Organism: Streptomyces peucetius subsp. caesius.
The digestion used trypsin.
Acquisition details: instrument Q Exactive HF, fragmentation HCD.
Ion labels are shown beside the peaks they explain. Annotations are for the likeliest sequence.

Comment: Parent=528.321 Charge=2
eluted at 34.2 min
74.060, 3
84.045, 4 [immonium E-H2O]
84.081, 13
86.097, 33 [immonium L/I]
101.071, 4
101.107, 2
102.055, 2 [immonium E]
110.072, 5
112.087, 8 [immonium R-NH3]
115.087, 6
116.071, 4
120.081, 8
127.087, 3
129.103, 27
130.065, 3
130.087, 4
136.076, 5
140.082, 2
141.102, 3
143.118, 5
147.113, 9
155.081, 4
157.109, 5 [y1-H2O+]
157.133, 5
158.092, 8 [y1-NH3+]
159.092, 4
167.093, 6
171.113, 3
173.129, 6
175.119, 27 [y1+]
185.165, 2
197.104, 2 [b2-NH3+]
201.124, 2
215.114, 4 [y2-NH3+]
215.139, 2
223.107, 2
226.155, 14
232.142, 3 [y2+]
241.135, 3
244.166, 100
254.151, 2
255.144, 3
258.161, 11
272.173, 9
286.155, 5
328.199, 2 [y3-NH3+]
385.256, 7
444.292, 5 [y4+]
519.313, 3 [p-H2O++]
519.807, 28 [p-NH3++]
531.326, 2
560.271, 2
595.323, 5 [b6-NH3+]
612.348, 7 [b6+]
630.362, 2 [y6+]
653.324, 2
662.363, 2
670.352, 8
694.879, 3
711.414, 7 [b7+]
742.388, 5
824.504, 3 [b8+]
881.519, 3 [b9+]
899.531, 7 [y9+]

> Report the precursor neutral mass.
Using (m/z − 1.00728) × 2, the mass is 1054.627 Da.

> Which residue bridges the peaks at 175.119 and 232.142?
The spacing comes out at 57.023. That corresponds to glycine (G), residue mass 57.021.

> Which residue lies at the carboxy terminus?
R (arginine).

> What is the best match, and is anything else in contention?
RGLVGEVIGR
Match probability: 99%
Other possibilities: none

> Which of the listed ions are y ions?
y1, y2, y4, y6 and y9.

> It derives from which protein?
Nucleoside diphosphate kinase (ndk, A0ABY6I815), residues 16 to 25.